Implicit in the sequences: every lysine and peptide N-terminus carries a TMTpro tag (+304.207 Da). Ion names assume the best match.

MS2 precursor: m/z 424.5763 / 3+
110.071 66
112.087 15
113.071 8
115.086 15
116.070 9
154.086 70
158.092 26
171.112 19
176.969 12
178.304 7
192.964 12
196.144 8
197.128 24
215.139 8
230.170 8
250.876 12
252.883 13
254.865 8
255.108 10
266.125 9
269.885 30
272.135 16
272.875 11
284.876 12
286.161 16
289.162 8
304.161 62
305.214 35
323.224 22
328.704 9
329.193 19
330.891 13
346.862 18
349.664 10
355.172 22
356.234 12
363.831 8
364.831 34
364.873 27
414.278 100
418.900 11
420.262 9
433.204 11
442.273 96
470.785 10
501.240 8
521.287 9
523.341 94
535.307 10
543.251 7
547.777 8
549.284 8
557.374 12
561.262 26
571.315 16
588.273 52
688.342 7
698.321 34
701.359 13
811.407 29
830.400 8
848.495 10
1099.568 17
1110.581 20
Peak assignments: 304.16 y2; 433.20 y3; 561.26 y4; 698.32 y5; 349.66 y5++; 811.41 y6; 356.23 b3++; 420.26 b4++; 158.09 y1-NH3; 543.25 y4-H2O; 557.37 b2-NH3; 418.90 precursor-NH3+++; 110.07 Imm-H; 112.09 Imm-R-NH3; 305.21 cleaved tag
Call: RIHQEER
Estimated probability: 0.99
Modifications: only the fixed ones | Elemental formula: C47[13C]7H91N17[15N]2O16 | Calculated monoisotopic mass: 1270.7067 Da | Precursor mass error: +0.3 ppm | Cleavages seen: 5 of 6 | Protein: Septin-10 (Septin10, Q8C650) | Residues: 370-376

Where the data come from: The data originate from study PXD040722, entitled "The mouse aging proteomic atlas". Origin (species): Mus musculus. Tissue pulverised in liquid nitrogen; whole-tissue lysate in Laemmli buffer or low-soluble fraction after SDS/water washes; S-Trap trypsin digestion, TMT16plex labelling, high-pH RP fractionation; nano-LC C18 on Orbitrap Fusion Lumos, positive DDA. Conditions of this sample: strain: C57BL/6J; genotype: wild type; mixed in run: ages 6, 15, 24 and 30 months. The proteins had been digested by trypsin. Data were collected on Orbitrap Fusion Lumos.